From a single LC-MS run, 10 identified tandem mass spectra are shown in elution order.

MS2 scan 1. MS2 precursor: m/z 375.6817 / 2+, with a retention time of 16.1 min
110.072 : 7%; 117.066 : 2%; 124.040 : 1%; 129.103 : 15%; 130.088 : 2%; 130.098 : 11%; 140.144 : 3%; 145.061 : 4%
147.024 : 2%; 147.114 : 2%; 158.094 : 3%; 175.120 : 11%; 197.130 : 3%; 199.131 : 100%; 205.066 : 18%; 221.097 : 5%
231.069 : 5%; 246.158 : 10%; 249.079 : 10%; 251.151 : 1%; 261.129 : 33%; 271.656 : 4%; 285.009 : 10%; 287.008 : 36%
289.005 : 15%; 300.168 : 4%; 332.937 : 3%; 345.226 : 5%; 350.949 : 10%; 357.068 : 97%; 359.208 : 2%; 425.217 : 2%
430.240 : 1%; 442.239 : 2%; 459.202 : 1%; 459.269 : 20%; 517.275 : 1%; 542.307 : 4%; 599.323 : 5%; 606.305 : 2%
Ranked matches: {"SGM(ox)NVAR": 0.90}
Modified residues: oxidation on M3 | Precursor mass error: -0.2 ppm | Explained intensity: 13% | Source protein: Pyruvate kinase PKM (Pkm, P52480) | Location: 67-73 | Order taken from the database: S1-G2
Fragment assignments: a2 at 117.066, b2 at 145.061, y1-17 at 158.094, y1 at 175.120, y2 at 246.158, y3 at 345.226, y4-17 at 442.239, y4 at 459.269, y5-64 at 542.307, y5 at 606.305

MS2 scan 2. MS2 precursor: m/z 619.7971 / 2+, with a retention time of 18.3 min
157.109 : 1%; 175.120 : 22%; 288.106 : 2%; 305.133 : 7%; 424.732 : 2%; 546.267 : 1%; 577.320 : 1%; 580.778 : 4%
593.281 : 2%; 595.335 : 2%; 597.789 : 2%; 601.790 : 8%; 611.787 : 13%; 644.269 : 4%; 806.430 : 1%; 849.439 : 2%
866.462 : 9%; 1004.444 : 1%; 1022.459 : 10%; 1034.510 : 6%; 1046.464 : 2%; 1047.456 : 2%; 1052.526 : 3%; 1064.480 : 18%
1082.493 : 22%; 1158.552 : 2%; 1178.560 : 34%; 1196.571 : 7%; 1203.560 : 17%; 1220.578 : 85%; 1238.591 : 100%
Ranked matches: {"GEADRDTYRR": 0.90}
Modified residues: none | Precursor mass error: -0.3 ppm | Explained intensity: 45% | Order taken from the database: G1-E2, A3-D4, R5-D6, T7-R9
Fragment assignments: y1-18 at 157.109, y1 at 175.120, y6-18^2 at 424.732, y4-18 at 577.320, y4 at 595.335, b6 at 644.269, y6-17 at 849.439, y6 at 866.462, y8-18 at 1034.510, b9-18 at 1046.464, b9-17 at 1047.456, y8 at 1052.526, b9 at 1064.480, p at 1238.591

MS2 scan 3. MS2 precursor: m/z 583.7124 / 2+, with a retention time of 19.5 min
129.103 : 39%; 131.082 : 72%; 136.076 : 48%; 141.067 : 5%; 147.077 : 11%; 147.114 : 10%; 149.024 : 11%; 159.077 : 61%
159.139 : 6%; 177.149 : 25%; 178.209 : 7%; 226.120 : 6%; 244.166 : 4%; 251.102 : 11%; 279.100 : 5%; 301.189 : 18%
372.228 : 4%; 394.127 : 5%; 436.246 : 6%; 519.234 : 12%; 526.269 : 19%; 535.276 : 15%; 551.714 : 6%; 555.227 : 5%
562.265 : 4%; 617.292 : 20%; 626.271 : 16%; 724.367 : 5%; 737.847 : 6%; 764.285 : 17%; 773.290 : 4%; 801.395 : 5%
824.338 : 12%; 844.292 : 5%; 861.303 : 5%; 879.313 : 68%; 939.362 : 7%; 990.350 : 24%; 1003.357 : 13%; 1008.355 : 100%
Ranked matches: {"YDDM(ox)ATC(cam)M(ox)K": 0.99}
Modified residues: oxidation on M4, carbamidomethylation on C7 and oxidation on M8 | Precursor mass error: +1.1 ppm | Explained intensity: 26% | Source protein: 14-3-3 protein theta (Ywhaq, P68254) | Location: 19-27 | Order taken from the database: T6-M8
Fragment assignments: y1-18 at 129.103, Y immonium at 136.076, y1 at 147.114, a2 at 251.102, b2 at 279.100, b3 at 394.127, p-64^2 at 551.714, y4 at 555.227, y5-64 at 562.265, y5 at 626.271, y6 at 773.290, y7-64 at 824.338, y8-64 at 939.362, y8 at 1003.357

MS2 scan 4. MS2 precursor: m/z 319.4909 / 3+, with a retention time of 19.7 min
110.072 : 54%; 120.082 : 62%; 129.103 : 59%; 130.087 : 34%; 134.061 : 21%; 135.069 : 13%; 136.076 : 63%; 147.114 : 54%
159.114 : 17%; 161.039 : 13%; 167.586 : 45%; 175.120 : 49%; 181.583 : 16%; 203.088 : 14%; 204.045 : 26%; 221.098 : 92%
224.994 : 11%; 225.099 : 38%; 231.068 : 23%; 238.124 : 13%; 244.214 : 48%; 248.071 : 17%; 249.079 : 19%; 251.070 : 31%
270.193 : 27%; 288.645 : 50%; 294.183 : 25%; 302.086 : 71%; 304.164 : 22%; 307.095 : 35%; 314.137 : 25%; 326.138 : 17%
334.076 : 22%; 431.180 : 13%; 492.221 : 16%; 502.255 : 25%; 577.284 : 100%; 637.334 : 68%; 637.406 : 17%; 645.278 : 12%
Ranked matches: {"HSHSVDFK": 0.98}
Modified residues: none | Precursor mass error: -0.3 ppm | Explained intensity: 27% | Source protein: Transcription factor ETV6 (Etv6, P97360) | Location: 277-284 | Order taken from the database: H1-S2, S4-D6
Fragment assignments: H immonium at 110.072, F immonium at 120.082, y1-18 at 129.103, y1-17 at 130.087, y1 at 147.114, b3^2 at 181.583, b2 at 225.099, y2 at 294.183, b4-18 at 431.180, b6-18 at 645.278

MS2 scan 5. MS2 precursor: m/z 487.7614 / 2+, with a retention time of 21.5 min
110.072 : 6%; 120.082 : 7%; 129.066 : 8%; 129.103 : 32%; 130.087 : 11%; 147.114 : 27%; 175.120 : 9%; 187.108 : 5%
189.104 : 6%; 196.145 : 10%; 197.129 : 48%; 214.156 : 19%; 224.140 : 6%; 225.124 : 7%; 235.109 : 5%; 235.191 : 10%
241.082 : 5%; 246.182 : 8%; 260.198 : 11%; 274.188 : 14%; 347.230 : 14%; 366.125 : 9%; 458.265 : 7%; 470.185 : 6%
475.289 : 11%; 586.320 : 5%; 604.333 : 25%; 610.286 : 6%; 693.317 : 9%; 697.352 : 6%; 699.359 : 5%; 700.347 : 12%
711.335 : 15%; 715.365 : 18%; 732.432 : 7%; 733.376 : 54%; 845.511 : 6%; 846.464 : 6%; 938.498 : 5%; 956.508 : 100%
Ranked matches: {"QIEEQTVK": 0.99}
Modified residues: none | Precursor mass error: +0.2 ppm | Explained intensity: 47% | Source protein: Radixin (Rdx, P26043) | Location: 353-360 | Order taken from the database: none
Fragment assignments: y1-18 at 129.103, y1-17 at 130.087, y1 at 147.114, a2 at 214.156, b2-18 at 224.140, b2-17 at 225.124, y2 at 246.182, y3 at 347.230, y4-17 at 458.265, y4 at 475.289, y5-18 at 586.320, y5 at 604.333, b5-18 at 610.286, b6-18 at 711.335, y6-18 at 715.365, y6 at 733.376, y7 at 846.464

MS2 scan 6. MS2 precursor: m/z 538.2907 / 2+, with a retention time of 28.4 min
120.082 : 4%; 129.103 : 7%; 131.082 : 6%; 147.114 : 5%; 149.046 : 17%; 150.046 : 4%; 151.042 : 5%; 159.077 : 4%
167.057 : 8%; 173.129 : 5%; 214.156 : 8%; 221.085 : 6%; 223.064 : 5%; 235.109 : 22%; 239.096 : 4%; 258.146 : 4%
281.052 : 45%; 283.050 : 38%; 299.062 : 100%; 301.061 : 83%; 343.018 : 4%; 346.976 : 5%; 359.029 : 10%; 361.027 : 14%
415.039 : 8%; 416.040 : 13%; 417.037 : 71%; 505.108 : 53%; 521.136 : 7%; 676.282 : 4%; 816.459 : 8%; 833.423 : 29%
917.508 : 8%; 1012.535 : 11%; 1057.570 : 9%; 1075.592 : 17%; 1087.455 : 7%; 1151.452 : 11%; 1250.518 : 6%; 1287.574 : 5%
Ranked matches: {"SATGNSILGQK": 0.90}
Modified residues: none | Precursor mass error: -0.1 ppm | Explained intensity: 6% | Source protein: GTPase IMAP family member 1 (Gimap1, P70224) | Location: 17-27 | Order taken from the database: S1-A2, G4-Q10
Fragment assignments: y1-18 at 129.103, a2 at 131.082, y1 at 147.114, b2 at 159.077, y2-17 at 258.146, y8 at 816.459, y9 at 917.508

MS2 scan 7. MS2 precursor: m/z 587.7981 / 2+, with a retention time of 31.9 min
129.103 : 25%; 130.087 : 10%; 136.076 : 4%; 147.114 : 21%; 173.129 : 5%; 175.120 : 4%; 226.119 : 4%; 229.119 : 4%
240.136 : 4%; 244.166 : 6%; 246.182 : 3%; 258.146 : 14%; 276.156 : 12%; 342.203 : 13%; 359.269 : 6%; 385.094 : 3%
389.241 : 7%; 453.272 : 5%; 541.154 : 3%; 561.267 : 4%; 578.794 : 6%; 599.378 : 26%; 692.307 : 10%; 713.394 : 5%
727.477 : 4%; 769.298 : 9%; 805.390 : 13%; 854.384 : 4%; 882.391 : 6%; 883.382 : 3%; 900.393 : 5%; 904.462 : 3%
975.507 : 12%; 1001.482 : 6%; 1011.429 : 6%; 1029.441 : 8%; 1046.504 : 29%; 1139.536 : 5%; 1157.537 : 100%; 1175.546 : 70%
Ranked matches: {"QAAVLMEQER": 0.90}
Modified residues: none | Precursor mass error: +0.4 ppm | Explained intensity: 11% | Source protein: Splicing factor 3B subunit 2 (Sf3b2, Q3UJB0) | Location: 166-175 | Order taken from the database: Q1-A2, E7-E9
Fragment assignments: y1 at 175.120, y4 at 561.267, p-18^2 at 578.794, y5 at 692.307, y6 at 805.390, y7 at 904.462, y8 at 975.507

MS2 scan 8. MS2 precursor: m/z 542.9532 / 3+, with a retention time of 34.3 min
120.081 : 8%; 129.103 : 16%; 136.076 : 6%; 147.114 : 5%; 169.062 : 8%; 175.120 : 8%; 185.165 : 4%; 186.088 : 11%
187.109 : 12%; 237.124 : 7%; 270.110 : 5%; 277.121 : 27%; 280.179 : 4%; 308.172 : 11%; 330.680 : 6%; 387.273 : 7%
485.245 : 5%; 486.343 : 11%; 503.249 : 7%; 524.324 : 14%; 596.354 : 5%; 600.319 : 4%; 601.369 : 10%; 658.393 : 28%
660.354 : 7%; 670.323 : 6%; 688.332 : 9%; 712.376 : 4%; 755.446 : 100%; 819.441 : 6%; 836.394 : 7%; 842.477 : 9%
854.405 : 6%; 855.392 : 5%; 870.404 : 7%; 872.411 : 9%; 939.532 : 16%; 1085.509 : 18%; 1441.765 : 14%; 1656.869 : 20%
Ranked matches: {"GQTGKDTPSPGDVVLR": 0.99}
Modified residues: none | Precursor mass error: +0.3 ppm | Explained intensity: 57% | Source protein: Bridging integrator 2 (Bin2, D3Z6Q9) | Location: 372-387 | Order taken from the database: G1-Q2, T3-T7
Fragment assignments: b2-17 at 169.062, y1 at 175.120, b2 at 186.088, b3-17 at 270.110, y3 at 387.273, b10^2 at 485.245, y4 at 486.343, y5 at 601.369, y6 at 658.393, b14^2 at 670.323, b7 at 688.332, y14-18^2 at 712.376, y7 at 755.446, y8 at 842.477, b9-18 at 854.405, b9-17 at 855.392, b9 at 872.411, y9 at 939.532, y14 at 1441.765

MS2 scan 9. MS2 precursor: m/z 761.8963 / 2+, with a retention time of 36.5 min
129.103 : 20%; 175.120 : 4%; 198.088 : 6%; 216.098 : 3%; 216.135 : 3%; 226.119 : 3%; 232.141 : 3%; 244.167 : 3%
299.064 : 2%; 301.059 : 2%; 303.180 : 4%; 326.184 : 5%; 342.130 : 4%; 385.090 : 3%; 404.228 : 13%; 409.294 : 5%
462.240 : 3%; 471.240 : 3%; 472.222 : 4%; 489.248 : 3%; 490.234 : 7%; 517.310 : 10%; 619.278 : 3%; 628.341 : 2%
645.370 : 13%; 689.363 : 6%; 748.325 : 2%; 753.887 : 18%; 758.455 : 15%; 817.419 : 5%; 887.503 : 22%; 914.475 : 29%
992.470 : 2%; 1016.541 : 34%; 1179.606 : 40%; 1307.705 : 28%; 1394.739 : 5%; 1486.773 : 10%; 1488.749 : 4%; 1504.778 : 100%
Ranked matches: {"SQKFTLSVDVEGGR": 0.90}
Modified residues: none | Precursor mass error: -0.4 ppm | Explained intensity: 26% | Source protein: Phosphatidylinositol 3,4,5-trisphosphate 5-phosphatase 2 (Inppl1, Q6P549) | Location: 330-343 | Order taken from the database: S1-Q2, F4-G12
Fragment assignments: y1 at 175.120, b2-18 at 198.088, b2 at 216.098, y2 at 232.141, b3-18 at 326.184, y9-17 at 914.475, y11 at 1179.606, y12 at 1307.705

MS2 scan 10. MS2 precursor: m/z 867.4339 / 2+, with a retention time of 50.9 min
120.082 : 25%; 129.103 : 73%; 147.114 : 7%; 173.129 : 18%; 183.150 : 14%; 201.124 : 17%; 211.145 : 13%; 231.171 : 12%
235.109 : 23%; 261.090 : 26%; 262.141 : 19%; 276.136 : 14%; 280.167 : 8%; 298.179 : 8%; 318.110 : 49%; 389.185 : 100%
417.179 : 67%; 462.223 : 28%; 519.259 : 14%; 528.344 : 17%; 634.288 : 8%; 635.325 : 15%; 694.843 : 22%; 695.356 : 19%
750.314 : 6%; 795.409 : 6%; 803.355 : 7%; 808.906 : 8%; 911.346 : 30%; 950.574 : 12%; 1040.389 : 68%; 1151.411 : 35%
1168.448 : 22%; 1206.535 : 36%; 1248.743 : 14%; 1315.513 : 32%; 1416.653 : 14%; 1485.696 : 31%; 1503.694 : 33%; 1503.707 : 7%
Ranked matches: {"DFKQDGEKEEPLSIV": 0.90}
Modified residues: none | Precursor mass error: +0.8 ppm | Explained intensity: 24% | Source protein: High mobility group nucleosome-binding domain-containing protein 5 (Hmgn5, Q9JL35) | Location: 392-406 | Order taken from the database: D1-Q4, G6-E10, P11-L12
Fragment assignments: F immonium at 120.082, y2 at 231.171, a2 at 235.109, int PLS-18 at 280.167, int PLS at 298.179, b4 at 519.259, y5 at 528.344, b5 at 634.288, b14^2 at 808.906, b10 at 1206.535, b12 at 1416.653, b13-18 at 1485.696, b13 at 1503.694

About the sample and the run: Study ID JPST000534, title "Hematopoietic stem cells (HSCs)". Species: Mus musculus. Experimental condition: material: hematopoietic stem cells. Digestion of the proteins employed trypsin. The spectra were recorded on Orbitrap Fusion Lumos.